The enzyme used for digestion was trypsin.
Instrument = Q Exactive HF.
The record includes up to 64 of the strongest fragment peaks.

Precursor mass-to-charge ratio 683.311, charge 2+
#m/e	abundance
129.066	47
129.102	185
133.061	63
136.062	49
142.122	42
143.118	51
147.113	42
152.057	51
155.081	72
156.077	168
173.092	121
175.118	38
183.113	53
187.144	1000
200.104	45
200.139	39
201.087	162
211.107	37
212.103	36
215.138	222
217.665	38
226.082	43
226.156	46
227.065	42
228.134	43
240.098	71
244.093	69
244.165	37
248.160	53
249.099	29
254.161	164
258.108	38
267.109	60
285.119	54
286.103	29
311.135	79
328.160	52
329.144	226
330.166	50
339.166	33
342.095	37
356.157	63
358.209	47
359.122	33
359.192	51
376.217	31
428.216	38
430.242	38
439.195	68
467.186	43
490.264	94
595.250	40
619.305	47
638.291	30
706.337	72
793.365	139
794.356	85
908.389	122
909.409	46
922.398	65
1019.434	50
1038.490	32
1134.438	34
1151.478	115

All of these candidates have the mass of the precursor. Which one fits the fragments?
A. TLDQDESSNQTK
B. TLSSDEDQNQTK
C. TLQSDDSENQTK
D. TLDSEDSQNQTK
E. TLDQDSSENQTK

Chosen: E (TLDQDSSENQTK).

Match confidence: very high, 99%
Peak annotations: a2 (187.144), b2 (215.138), y1-H2O (129.102), y7 (793.365), y8 (908.389), y10 (1151.478), y4 (490.264), y6 (706.337), int(DQ) (244.093), y2 (248.160), y3-NH3 (359.192), b3 (330.166), y9-NH3 (1019.434), y3-H2O (358.209), y5 (619.305), y1 (147.113), y10-NH3 (1134.438), int(DQD) (359.122), y3 (376.217)